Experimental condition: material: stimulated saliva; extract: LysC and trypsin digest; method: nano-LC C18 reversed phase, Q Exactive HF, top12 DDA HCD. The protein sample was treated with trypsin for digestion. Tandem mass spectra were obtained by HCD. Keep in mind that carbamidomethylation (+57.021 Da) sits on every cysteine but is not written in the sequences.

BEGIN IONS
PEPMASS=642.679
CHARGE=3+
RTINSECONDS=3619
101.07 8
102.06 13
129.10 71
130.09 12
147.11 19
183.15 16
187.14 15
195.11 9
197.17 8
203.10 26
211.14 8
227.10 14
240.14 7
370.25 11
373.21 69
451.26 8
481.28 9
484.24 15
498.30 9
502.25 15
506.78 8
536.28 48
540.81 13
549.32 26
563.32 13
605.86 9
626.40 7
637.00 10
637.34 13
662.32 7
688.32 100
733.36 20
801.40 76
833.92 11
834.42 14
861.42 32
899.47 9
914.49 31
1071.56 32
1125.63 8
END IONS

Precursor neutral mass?
1925.015 Da, calculated as (m/z − 1.00728) × 3.

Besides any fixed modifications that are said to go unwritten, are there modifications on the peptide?
None.

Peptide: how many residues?
Its length is 16 residues.

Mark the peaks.
y1 at 147.11; y3 at 373.21; y4 at 502.25; y6 at 688.32; y7 at 801.40; y8 at 914.49; y15^2 at 899.47; b3 at 370.25; b4 at 498.30; b5 at 626.40; b8^2 at 506.78; b9 at 1125.63; b9^2 at 563.32; y1-18 at 129.10; y1-17 at 130.09; y4-18 at 484.24; y14-18^2 at 833.92; y14-17^2 at 834.42; b4-17 at 481.28; prec-17^3 at 637.00; internal EP at 227.10; Imm-Q at 101.07; Imm-E at 102.06; prec-17^3 M+1 at 637.34

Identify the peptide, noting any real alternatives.
KLQQKEEQLLGEEPEK
Certainty: 99%

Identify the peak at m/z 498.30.
It is b4 at m/z 498.30: the first 4 residues (KLQQ), charge 1+.